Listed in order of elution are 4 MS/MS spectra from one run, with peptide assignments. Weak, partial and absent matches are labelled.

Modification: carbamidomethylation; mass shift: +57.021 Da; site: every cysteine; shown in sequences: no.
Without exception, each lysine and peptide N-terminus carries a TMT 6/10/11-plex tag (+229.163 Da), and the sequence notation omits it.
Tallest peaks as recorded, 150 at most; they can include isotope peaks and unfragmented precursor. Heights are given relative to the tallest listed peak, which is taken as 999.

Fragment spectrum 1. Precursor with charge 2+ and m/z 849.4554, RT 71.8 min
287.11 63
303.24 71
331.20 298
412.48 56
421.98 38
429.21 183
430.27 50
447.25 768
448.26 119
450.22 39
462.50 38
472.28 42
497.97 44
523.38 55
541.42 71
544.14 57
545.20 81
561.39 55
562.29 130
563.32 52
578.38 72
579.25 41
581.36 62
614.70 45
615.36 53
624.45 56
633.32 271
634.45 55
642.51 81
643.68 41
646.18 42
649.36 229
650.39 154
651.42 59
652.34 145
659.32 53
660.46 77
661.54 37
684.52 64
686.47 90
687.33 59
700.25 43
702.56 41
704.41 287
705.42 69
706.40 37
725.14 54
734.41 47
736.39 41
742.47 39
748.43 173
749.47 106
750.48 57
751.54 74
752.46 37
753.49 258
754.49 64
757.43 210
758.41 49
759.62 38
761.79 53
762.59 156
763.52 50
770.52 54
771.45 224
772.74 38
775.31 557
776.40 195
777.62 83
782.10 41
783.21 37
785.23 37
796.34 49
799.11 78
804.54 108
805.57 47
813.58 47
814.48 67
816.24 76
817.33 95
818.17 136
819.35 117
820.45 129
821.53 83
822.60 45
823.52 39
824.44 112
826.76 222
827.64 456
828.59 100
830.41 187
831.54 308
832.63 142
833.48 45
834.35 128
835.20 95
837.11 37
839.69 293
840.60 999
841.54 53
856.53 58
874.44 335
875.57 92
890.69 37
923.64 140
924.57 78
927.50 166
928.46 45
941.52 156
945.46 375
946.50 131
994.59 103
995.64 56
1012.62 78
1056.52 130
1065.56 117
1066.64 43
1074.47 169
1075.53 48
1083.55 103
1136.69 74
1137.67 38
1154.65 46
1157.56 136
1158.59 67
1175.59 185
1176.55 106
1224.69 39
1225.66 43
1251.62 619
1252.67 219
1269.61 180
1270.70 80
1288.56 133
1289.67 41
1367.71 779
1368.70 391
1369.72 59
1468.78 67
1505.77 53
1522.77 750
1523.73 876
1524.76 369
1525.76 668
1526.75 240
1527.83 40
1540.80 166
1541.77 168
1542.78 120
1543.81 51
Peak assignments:
| m/z | ion |
|---|---|
| 447.25 | y4 |
| 562.29 | y5 +D |
| 633.32 | y6 +A |
| 704.41 | y7 +A |
| 775.31 | y8 +A |
| 874.44 | y9 +V |
| 945.46 | y10 +A |
| 1056.52 | y11 +E(-h2o) |
| 1157.56 | y12 +T |
| 1367.71 | y14 +PL |
| 331.20 | b1 +T |
| 541.42 | b3 +PL |
| 642.51 | b4 +T |
| 753.49 | b5 +E(-h2o) |
| 824.44 | b6 +A |
| 923.64 | b7 +V |
| 994.59 | b8 +A |
| 1065.56 | b9 +A |
| 1136.69 | b10 +A |
| 1251.62 | b11 +D |
| 1523.73 | b14 +SQG |
| 429.21 | y4-H2O |
| 545.20 | y5-NH3 |
| 615.36 | y6-H2O |
| 927.50 | y10-H2O |
| 523.38 | b3-H2O |
| 624.45 | b4-H2O |
| 1505.77 | b14-H2O |
| 303.24 | a1 |
| 840.60 | precursor-H2O²⁺ |
| 448.26 | y4 iso1 |
| 563.32 | y5 iso1 |
| 634.45 | y6 iso1 |
| 643.68 | b4 iso1 |
| 705.42 | y7 iso1 |
| 754.49 | b5 iso1 |
| 776.40 | y8 iso1 |
| 875.57 | y9 iso1 |
| 924.57 | b7 iso1 |
| 946.50 | y10 iso1 |
| 995.64 | b8 iso1 |
| 1066.64 | b9 iso1 |
| 1137.67 | b10 iso1 |
| 1158.59 | y12 iso1 |
| 1368.70 | y14 iso1 |
| 1524.76 | b14 iso1 |
Interpretation: TPLTE(-h2o)AVAAADSQGR, probability 60%; alternatively TPLT(-h2o)EAVAAADSQGR, probability 20%
The doubt is over which residue is modified.

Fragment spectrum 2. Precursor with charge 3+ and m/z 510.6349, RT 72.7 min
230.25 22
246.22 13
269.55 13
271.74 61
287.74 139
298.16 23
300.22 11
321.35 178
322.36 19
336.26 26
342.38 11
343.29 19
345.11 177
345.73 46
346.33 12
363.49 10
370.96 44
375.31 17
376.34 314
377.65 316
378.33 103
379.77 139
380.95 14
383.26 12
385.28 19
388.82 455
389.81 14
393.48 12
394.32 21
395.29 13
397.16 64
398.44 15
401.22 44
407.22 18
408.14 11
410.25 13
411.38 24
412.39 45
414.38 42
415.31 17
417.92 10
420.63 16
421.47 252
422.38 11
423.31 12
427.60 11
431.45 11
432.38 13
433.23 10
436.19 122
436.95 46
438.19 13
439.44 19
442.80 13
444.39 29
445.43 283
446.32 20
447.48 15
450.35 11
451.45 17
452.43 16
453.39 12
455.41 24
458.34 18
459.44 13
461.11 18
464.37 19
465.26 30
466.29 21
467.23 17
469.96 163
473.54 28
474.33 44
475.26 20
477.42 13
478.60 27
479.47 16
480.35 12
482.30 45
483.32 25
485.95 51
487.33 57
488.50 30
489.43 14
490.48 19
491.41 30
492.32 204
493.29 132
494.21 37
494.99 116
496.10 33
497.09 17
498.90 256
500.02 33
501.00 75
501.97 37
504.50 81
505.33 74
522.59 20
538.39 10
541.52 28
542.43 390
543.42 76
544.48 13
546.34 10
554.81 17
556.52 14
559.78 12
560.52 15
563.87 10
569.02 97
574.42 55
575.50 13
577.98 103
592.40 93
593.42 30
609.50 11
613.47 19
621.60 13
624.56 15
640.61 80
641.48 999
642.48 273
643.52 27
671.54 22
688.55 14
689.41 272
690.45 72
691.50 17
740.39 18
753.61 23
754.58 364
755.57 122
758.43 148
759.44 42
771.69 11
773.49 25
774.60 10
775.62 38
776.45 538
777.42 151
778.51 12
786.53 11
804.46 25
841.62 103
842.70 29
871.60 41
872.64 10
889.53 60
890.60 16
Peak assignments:
| m/z | ion |
|---|---|
| 376.34 | y1 +K |
| 592.40 | y3 +SE |
| 689.41 | y4 +D(-h2o) |
| 776.45 | y5 +S |
| 388.82 | y5²⁺ |
| 889.53 | y6 +L |
| 445.43 | y6²⁺ |
| 494.99 | y7²⁺ +V |
| 414.38 | b2 +IA |
| 542.43 | b3 +Q |
| 641.48 | b4 +V |
| 321.35 | b4²⁺ |
| 754.58 | b5 +L |
| 377.65 | b5²⁺ |
| 841.62 | b6 +S |
| 421.47 | b6²⁺ |
| 469.96 | b7²⁺ +D(-h2o) |
| 577.98 | b9²⁺ +SE |
| 487.33 | y2-H2O |
| 574.42 | y3-H2O |
| 758.43 | y5-H2O |
| 379.77 | y5-H2O²⁺ |
| 504.50 | b8-H2O²⁺ |
| 569.02 | b9-H2O²⁺ |
| 543.42 | b3 iso1 |
| 575.50 | y3-H2O iso1 |
| 593.42 | y3 iso1 |
| 642.48 | b4 iso1 |
| 690.45 | y4 iso1 |
| 755.57 | b5 iso1 |
| 777.42 | y5 iso1 |
| 842.70 | b6 iso1 |
| 890.60 | y6 iso1 |
Interpretation: IAQVLSD(-h2o)SEK, probability 65%; alternatively IAQVLSDS(-h2o)EK, probability 20%
The doubt is over which residue is modified.

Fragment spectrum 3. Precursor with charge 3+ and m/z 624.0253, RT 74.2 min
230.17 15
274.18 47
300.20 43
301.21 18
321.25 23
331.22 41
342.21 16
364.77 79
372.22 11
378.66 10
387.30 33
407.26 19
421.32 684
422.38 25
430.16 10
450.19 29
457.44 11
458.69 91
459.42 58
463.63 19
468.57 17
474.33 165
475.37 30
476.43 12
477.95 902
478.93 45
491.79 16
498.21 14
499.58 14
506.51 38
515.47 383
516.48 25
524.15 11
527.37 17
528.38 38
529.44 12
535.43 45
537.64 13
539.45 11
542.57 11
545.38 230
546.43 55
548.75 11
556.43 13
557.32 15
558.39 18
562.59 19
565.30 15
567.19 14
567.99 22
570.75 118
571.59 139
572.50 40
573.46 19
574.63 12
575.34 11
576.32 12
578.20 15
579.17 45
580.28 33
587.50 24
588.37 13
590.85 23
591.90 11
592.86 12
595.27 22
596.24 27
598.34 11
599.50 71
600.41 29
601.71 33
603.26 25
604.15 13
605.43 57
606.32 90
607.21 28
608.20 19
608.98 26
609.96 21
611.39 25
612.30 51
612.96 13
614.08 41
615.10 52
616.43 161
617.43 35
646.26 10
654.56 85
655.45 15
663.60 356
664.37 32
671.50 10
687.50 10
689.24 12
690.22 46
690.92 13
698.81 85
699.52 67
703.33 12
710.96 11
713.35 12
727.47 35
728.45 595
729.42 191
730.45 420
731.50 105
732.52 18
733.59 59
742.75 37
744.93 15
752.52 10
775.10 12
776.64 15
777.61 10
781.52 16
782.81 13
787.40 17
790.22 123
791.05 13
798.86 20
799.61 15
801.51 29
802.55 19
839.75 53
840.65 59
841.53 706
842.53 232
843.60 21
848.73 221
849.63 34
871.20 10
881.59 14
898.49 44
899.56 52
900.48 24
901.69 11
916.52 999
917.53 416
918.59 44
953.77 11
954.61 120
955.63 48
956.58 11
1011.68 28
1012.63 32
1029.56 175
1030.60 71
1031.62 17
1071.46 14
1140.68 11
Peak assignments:
| m/z | ion |
|---|---|
| 274.18 | y2 +VR |
| 387.30 | y3 +L |
| 474.33 | y4 +S |
| 545.38 | y5 +A |
| 616.43 | y6 +A |
| 730.45 | y7 +N |
| 801.51 | y8 +A |
| 916.52 | y9 +N(deam) |
| 458.69 | y9²⁺ |
| 1029.56 | y10 +I |
| 515.47 | y10²⁺ |
| 599.50 | b4 |
| 728.45 | b5 +E |
| 841.53 | b6 +I |
| 421.32 | b6²⁺ |
| 954.61 | b7 +I |
| 477.95 | b7²⁺ |
| 570.75 | b9²⁺ +N(deam)A |
| 663.60 | b11²⁺ +NA |
| 848.73 | b15²⁺ |
| 654.56 | b11-H2O²⁺ |
| 790.22 | b14-H2O²⁺ |
| 475.37 | y4 iso1 |
| 546.43 | y5 iso1 |
| 600.41 | b4 iso1 |
| 617.43 | y6 iso1 |
| 729.42 | b5 iso1 |
| 731.50 | y7 iso1 |
| 802.55 | y8 iso1 |
| 842.53 | b6 iso1 |
| 917.53 | y9 iso1 |
| 955.63 | b7 iso1 |
| 1030.60 | y10 iso1 |
Interpretation: VQAAEIIN(deam)ANAASLVR, probability 95%
Chemical formula: C78[13C]4H141N22[15N]O26
Calculated monoisotopic mass: 1869.0523 Da
Precursor mass error: +1.0 ppm
Intensity explained: 73%
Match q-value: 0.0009

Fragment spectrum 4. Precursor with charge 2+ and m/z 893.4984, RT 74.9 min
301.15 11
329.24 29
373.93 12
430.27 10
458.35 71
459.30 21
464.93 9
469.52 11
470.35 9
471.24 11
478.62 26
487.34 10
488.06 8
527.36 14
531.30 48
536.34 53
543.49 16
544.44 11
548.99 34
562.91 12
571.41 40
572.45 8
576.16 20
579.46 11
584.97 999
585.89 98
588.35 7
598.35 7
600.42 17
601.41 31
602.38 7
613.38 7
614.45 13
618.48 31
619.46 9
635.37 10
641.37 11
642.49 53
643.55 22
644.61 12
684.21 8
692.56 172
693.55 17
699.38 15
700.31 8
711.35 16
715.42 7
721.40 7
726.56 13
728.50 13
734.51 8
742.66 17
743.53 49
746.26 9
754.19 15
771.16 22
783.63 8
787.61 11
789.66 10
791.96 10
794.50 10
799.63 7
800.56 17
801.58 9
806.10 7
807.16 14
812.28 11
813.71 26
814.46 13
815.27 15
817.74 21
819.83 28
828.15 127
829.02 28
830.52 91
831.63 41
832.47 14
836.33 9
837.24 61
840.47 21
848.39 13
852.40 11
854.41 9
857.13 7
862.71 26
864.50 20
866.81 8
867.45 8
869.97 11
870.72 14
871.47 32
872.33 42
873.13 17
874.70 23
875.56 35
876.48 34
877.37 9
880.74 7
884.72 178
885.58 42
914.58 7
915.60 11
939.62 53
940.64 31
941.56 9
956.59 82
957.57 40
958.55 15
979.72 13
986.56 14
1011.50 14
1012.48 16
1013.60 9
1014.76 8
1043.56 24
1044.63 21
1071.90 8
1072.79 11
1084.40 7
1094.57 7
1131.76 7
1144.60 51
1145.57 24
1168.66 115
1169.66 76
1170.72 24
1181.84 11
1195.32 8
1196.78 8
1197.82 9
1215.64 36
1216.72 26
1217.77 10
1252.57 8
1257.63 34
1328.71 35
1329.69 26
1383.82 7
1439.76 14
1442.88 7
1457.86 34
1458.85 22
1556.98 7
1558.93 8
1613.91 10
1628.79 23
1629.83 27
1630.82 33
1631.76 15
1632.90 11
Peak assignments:
| m/z | ion |
|---|---|
| 618.48 | y6 |
| 830.52 | y8 +PN(deam) |
| 1043.56 | y10 +GR |
| 1144.60 | y11 +T |
| 1215.64 | y12 +A |
| 1328.71 | y13 +L |
| 1457.86 | y14 +E |
| 329.24 | b1 +V |
| 458.35 | b2 +E |
| 571.41 | b3 +L |
| 642.49 | b4 +A |
| 743.53 | b5 +T |
| 956.59 | b7 +GR |
| 1168.66 | b9 +PN(deam) |
| 584.97 | b9²⁺ |
| 692.56 | b11²⁺ +TN |
| 828.15 | b14²⁺ +TGL |
| 601.41 | y6-NH3 |
| 939.62 | b7-NH3 |
| 884.72 | precursor-H2O²⁺ |
| 459.30 | b2 iso1 |
| 572.45 | b3 iso1 |
| 602.38 | y6-NH3 iso1 |
| 619.46 | y6 iso1 |
| 643.55 | b4 iso1 |
| 831.63 | y8 iso1 |
| 940.64 | b7-NH3 iso1 |
| 957.57 | b7 iso1 |
| 1145.57 | y11 iso1 |
| 1169.66 | b9 iso1 |
| 1216.72 | y12 iso1 |
| 1329.69 | y13 iso1 |
| 1458.85 | y14 iso1 |
Interpretation: VELATGRPN(deam)TNTGLL, probability 98%
Chemical formula: C74[13C]4H133N20[15N]O26
Calculated monoisotopic mass: 1784.9835 Da
Precursor mass error: -0.7 ppm
Intensity explained: 59%
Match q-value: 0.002

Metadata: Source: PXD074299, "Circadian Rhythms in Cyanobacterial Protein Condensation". Organism: Synechococcus elongatus PCC 7942 = FACHB-805. The sample: strain: PCC 7942; time: dawn; extract: insoluble pellet fraction. Proteolytic enzyme: trypsin. Mass spectrometer Orbitrap Fusion Lumos, fragmentation CID. MS2 resolution: low (0.5 m/z tolerance).